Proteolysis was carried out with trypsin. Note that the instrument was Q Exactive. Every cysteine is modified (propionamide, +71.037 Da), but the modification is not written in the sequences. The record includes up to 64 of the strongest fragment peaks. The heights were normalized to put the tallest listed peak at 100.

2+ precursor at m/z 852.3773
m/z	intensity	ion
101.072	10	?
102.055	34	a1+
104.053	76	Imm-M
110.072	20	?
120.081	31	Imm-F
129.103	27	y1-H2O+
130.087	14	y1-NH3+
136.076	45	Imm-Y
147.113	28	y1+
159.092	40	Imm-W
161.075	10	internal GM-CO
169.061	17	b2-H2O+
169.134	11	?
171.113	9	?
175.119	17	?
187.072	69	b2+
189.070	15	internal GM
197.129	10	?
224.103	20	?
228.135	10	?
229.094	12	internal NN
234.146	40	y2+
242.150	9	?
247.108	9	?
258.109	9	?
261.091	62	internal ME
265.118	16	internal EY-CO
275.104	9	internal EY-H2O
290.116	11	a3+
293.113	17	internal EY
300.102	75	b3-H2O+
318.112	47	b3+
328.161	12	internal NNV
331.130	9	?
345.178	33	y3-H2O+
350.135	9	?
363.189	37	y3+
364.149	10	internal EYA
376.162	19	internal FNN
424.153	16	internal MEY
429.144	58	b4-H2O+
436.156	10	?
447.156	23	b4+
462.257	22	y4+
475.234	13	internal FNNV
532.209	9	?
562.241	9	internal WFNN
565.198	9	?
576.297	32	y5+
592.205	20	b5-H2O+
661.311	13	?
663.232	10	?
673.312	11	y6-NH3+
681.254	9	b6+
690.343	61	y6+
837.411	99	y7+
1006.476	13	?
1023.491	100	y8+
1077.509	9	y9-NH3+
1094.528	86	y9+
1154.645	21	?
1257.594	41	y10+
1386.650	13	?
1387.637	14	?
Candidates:
1. EGMEYAWFNNVESK, very high
Modified residues: none
Elemental formula: C76H106N18O25S
Theoretical neutral mass: 1702.7297 Da
Matched intensity: 84%
Bond coverage: 12 of 13
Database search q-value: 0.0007
Measured neutral mass: 1702.740 Da
Order not shown by the fragments: E1-G2